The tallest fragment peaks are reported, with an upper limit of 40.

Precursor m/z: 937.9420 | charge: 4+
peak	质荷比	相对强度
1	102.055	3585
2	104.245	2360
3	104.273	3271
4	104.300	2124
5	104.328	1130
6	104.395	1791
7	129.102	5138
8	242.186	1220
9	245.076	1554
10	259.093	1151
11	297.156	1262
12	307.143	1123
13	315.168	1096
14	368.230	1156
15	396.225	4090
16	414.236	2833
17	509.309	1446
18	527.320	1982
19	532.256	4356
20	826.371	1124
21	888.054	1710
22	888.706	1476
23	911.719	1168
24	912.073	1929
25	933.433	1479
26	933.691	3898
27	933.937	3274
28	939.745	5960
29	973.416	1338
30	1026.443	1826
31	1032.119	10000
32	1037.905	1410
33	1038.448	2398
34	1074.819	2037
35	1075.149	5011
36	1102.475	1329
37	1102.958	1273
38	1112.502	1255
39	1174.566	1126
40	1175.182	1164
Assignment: no reliable match

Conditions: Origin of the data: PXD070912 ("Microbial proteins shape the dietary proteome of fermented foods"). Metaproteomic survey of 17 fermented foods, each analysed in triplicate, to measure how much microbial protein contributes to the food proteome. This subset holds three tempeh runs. Recorded for this sample: material: tempeh; extract: SDS lysate, S-Trap tryptic peptides. Digest: trypsin. MS/MS on Orbitrap Exploris 480, fragmentation by HCD.